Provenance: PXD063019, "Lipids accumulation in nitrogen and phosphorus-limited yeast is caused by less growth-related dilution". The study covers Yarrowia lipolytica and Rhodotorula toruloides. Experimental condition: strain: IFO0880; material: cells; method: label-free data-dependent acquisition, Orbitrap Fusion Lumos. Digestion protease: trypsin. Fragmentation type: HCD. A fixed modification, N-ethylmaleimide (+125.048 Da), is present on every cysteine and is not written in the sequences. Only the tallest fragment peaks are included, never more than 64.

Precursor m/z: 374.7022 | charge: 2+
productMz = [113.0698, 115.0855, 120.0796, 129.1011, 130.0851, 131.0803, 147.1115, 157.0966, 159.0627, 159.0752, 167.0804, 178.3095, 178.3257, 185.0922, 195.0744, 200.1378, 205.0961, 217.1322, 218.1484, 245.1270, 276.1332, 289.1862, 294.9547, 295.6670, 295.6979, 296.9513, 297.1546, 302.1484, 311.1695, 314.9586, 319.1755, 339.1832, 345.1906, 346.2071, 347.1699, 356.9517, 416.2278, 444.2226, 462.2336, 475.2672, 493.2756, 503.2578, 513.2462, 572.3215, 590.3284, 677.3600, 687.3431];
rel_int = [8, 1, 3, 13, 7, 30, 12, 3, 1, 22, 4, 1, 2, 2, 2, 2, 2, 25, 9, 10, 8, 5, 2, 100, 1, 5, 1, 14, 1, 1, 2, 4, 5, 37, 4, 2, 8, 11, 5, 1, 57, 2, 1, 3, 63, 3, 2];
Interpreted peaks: imm(F) (120.0796); y1-H2O (129.1011); y1-NH3 (130.0851); a2 (131.0803); y1 (147.1115); int SP-CO (157.0966); b2 (159.0752); int SP-H2O (167.0804); int SP (185.0922); y2-H2O (200.1378); int FG (205.0961); int PF-CO (217.1322); y2 (218.1484); int PF (245.1270); int FGA (276.1332); y3 (289.1862); y6++ (295.6670); int PFG (302.1484); y7++ (339.1832); y4 (346.2071); int FGAA (347.1699); int PFGAA (444.2226); y5 (493.2756); b6-H2O (513.2462); y6 (590.3284); y7 (677.3600)
Potential peptides:
- ASPFGAAK - near certain
PTMs: none
Calculated monoisotopic mass: 747.3915 Da
Error: -2.3 ppm
Cleavages seen: 7 of 7
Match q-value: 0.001
Observed mass: 747.390 Da
Stretches of unproven order: none